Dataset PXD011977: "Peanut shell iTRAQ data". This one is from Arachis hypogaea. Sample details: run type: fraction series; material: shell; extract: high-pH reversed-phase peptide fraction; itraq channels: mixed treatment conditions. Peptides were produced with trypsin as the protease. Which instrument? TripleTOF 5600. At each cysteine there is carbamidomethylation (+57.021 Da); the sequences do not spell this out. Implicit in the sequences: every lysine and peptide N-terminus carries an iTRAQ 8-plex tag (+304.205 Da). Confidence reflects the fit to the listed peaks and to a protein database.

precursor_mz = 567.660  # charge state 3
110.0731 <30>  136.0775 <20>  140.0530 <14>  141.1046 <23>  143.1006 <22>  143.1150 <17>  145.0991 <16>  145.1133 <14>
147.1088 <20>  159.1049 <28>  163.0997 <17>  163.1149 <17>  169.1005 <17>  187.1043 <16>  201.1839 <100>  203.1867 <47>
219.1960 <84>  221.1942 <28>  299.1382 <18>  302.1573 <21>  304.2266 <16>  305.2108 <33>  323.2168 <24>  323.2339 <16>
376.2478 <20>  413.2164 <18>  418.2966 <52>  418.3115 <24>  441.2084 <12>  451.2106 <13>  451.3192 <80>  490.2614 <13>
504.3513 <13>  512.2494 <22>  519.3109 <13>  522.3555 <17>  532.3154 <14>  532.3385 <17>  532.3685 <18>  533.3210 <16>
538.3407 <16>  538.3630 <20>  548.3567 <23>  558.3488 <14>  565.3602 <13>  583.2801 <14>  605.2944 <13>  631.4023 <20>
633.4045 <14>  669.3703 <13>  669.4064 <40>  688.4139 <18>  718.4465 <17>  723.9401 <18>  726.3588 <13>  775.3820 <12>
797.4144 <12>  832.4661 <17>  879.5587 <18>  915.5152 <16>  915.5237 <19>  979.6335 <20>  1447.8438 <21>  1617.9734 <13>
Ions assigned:
305.2108: cleaved tag
418.2966: b1
451.3192: y1
504.3513: a2
532.3385: b2
538.3407: y2
631.4023: b3
718.4465: b4
915.5237: b6-H2O
Rank 1: LNVSNTVMSK
Certainty: confident, 99%
Mods: only the fixed ones
Molecular formula: C59[13C]14H129N19[15N]2O22S
Monoisotopic mass: 1699.9752 Da
Intensity explained: 19%
Cleavages seen: 6 of 9
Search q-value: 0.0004
Measured neutral mass: 1699.958 Da
Residues whose order the peaks leave open: N5-M8